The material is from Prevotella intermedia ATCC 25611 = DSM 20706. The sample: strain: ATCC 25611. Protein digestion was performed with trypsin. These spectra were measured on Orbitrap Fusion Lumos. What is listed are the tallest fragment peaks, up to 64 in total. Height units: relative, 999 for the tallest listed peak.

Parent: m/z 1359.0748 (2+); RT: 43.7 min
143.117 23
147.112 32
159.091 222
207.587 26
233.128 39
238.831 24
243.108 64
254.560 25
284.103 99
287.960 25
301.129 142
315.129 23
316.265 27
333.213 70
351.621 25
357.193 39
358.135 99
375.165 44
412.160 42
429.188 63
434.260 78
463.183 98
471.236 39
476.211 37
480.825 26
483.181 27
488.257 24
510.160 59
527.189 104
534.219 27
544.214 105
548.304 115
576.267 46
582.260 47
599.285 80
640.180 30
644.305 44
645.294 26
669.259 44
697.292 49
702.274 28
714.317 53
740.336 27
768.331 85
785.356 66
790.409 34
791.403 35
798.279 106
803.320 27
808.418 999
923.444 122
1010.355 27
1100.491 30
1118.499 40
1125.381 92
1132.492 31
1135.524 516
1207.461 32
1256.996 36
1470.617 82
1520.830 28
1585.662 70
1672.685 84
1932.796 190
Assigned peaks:
y1	147.112
y3	333.213
y4	434.260
y5	548.304
y7	808.418
y8	923.444
y10	1135.524
y12	1470.617
y13	1585.662
y14	1672.685
y16	1932.796
b3	357.193
b4	471.236
b5	599.285
b6	714.317
b7	785.356
b10	1132.492
y7-H2O	790.409
y7-NH3	791.403
y10-NH3	1118.499
b5-NH3	582.260
b6-NH3	697.292
b7-NH3	768.331
a2	143.117
NQ internal	243.108
WN internal	301.129
QDA internal	315.129
NQD internal	358.135
PYN internal	375.165
WNQ internal	429.188
PYSD internal	463.183
PYNT internal	476.211
WNQD internal	544.214
PYSDL internal	576.267
PDDPYN internal	702.274
PYSDLC(cys) internal	798.279
imm W	159.091
Peptide matches:
#1 AVWNQDAPYSDLC(cys)PDDPYNTSVK: 90%
Modifications: cysteinylation on C13
Elemental formula: C117H169N29O42S2
Precursor error: -2.6 ppm
Share of listed intensity explained: 80%
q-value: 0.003
Neutral mass: 2716.135 Da
Order taken from the database: A1-W3, P8-Y9, L12-C13, P14-D15, P17-Y18, S21-V22